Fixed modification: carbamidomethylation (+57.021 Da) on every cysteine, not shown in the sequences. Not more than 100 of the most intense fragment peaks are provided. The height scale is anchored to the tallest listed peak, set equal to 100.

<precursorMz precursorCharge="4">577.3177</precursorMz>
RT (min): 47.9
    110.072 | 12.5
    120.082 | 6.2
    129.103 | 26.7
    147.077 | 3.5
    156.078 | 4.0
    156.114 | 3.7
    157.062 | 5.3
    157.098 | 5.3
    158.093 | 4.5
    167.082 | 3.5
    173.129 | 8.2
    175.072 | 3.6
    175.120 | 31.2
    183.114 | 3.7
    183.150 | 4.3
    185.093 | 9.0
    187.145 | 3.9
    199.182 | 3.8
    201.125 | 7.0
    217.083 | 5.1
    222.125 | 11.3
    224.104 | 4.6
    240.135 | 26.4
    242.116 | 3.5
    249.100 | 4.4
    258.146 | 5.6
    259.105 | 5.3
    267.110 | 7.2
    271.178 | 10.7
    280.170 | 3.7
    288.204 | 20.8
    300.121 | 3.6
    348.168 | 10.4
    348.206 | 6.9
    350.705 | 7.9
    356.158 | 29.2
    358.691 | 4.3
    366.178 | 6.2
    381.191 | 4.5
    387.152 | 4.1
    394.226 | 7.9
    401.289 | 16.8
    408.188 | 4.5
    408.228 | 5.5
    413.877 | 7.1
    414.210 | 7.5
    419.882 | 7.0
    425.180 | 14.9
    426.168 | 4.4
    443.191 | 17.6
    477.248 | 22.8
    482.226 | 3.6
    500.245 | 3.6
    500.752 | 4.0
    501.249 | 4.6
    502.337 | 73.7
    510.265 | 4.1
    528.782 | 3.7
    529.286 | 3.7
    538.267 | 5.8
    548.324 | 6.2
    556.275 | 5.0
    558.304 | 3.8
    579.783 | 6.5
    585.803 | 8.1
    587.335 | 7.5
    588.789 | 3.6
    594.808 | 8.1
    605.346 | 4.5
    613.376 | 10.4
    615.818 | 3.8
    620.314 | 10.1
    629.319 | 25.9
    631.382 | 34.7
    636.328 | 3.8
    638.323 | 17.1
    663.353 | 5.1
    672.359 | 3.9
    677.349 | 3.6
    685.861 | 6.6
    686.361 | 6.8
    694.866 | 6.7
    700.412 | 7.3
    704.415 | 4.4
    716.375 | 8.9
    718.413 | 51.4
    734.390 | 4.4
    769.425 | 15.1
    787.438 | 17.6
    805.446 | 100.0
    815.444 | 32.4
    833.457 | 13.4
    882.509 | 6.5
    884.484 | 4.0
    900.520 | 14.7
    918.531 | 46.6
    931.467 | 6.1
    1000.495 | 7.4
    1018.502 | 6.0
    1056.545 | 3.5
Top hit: EKPLHEVPSGNSLLSSETILR
Conf.: 99%
PTMs: none; Formula: C100H168N28O34; Matched intensity: 77%; Cleavages seen: 14 of 20; From protein: SH3 domain-containing kinase-binding protein 1 (SH3KBP1, Q96B97); Protein positions: 71-91; Protein's organism: Homo sapiens; Precursor neutral mass: 2305.242 Da; Order taken from the database: E1-K2, P3-H5, P8-N11
Interpreted peaks: H immonium (110.072), int. SS-CO (147.077), int. SS-H2O (157.062), int. PS-CO (157.098), y1-NH3 (158.093), int. PS-H2O (167.082), int. SL-CO (173.129), int. SS (175.072), y1 (175.120), int. SL-H2O (183.114), int. PS (185.093), int. SL (201.125), int. SE (217.083), int. PSG-H2O (224.104), b2-H2O (240.135), int. PSG (242.116), int. HE-H2O (249.100), b2 (258.146), int. SGN (259.105), int. HE (267.110), y2-NH3 (271.178), y2 (288.204), int. HEV-H2O (348.168), int. PLH (348.206), y6-H2O++ (350.705), int. PSGN (356.158), b6-H2O++ (358.691), int. HEV (366.178), y3 (401.289), b7-H2O++ (408.228), int. PSGNS (443.191), int. PLHE (477.248), y4 (502.337), b10-H2O++ (528.782), b10-H2O++ isotope (529.286), int. PSGNSL (556.275), b11-H2O++ (585.803), b5-H2O (587.335), b11++ (594.808), b5 (605.346), y5-H2O (613.376), b12-H2O++ (629.319), y5 (631.382), b12++ (638.323), b13-H2O++ (685.861), b13-H2O++ isotope (686.361), b13++ (694.866), b6-H2O (716.375), y6 (718.413), b6 (734.390), prec+++ (769.425), y7-H2O (787.438), y7 (805.446), b7-H2O (815.444), b7 (833.457), y8-H2O (900.520), y8 (918.531), b10-H2O (1056.545)

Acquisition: Organism: Homo sapiens. Fragmentation technique: HCD.